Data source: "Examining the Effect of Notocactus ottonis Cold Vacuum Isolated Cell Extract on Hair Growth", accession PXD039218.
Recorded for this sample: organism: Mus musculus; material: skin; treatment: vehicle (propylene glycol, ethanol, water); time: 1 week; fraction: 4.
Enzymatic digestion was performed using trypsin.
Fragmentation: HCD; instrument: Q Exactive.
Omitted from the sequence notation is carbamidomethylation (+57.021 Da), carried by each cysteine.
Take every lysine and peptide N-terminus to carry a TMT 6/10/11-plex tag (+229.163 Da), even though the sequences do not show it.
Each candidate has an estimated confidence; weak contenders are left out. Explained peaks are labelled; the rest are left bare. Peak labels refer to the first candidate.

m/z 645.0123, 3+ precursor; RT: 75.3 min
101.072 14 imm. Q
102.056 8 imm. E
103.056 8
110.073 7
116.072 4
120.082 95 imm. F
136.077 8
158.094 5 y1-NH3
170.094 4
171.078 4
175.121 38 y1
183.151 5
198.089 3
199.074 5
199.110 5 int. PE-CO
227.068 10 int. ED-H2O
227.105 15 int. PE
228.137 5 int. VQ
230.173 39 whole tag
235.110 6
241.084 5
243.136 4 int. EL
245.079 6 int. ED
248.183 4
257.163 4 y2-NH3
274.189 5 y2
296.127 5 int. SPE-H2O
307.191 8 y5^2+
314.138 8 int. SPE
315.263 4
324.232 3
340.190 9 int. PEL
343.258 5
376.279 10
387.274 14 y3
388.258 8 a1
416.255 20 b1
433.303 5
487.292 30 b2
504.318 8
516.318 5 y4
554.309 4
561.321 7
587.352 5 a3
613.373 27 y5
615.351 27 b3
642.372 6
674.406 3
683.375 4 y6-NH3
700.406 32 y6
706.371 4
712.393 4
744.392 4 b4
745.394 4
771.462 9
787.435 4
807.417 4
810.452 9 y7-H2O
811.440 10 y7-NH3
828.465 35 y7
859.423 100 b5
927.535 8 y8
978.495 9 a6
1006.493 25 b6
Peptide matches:
1) WAQEDFVQSPELVR	firm, 99%
Modifications: only the fixed ones | Error: +10.7 ppm | Cleavages seen: 13 of 13